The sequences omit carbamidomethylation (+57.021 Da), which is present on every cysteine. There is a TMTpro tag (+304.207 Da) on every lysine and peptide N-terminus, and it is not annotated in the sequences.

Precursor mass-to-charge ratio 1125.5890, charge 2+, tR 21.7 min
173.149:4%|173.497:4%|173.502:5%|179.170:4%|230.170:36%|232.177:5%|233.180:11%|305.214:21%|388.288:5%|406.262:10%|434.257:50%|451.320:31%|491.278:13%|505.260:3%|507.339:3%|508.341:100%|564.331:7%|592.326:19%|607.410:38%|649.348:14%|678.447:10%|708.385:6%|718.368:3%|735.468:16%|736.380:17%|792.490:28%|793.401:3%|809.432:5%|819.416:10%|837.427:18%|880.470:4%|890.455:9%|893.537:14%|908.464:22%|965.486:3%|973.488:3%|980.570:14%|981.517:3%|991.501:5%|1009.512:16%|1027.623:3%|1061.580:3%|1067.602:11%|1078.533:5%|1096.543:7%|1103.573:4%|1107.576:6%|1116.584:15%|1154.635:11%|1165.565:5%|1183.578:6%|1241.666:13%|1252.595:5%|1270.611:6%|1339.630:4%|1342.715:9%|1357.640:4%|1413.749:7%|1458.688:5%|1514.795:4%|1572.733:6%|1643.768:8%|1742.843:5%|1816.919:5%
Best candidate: EGTGSTATSSSSTGGAVGK
Est. probability: 0.99
Molecular formula: C79[13C]14H158N22[15N]4O37; Calculated monoisotopic mass: 2249.1632 Da; Precursor mass error: +0.1 ppm; Matched intensity: 86%; Cleavages seen: 18 of 18; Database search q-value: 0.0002; Measured neutral mass: 2249.163 Da; Order taken from the database: none
Interpreted peaks:
m/z 305.214: intact tag
m/z 406.262: a1
m/z 434.257: b1
m/z 451.320: y1
m/z 491.278: b2
m/z 508.341: y2
m/z 564.331: a3
m/z 592.326: b3
m/z 607.410: y3
m/z 649.348: b4
m/z 678.447: y4
m/z 708.385: a5
m/z 718.368: b5-H2O
m/z 735.468: y5
m/z 736.380: b5
m/z 792.490: y6
m/z 809.432: a6
m/z 819.416: b6-H2O
m/z 837.427: b6
m/z 880.470: a7
m/z 890.455: b7-H2O
m/z 893.537: y7
m/z 908.464: b7
m/z 980.570: y8
m/z 981.517: a8
m/z 991.501: b8-H2O
m/z 1009.512: b8
m/z 1067.602: y9
m/z 1078.533: b9-H2O
m/z 1096.543: b9
m/z 1116.584: precursor-H2O^2
m/z 1154.635: y10
m/z 1165.565: b10-H2O
m/z 1183.578: b10
m/z 1241.666: y11
m/z 1252.595: b11-H2O
m/z 1270.611: b11
m/z 1339.630: b12-H2O
m/z 1342.715: y12
m/z 1357.640: b12
m/z 1413.749: y13
m/z 1458.688: b13
m/z 1514.795: y14
m/z 1572.733: b15
m/z 1643.768: b16
m/z 1742.843: b17
m/z 1816.919: y18

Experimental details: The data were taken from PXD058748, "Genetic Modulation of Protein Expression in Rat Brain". In terms of species, the sample is from Rattus norvegicus. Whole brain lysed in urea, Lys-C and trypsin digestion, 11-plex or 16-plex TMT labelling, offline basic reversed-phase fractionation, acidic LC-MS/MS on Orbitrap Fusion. Conditions of this sample: material: whole brain. The proteins were cleaved with trypsin. Fragmentation: HCD; instrument: Orbitrap Fusion.